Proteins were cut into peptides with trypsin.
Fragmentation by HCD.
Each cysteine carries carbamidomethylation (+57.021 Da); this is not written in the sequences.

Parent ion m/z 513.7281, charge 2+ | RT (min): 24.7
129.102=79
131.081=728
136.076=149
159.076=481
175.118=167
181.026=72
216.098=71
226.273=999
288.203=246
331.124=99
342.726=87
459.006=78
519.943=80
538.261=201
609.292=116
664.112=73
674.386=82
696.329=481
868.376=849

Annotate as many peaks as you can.
175.118 = y(1) | 538.261 = y(4) | 609.292 = y(5) | 696.329 = y(6) | 868.376 = y(8) | 159.076 = b(2) | 216.098 = b(3) | 331.124 = b(4) | 131.081 = a(2) | 136.076 = imm. Y

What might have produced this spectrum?
SAGDSAAYER (prob. 99%)

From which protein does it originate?
acetyl-CoA C-acyltransferase (CHLRE_17g723650v5, A8J6J6, Chlamydomonas reinhardtii), residues 32 to 41.

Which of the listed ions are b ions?
b2, b3 and b4.

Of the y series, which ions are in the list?
y1, y4, y5, y6 and y8.

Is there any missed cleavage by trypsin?
The peptide contains none.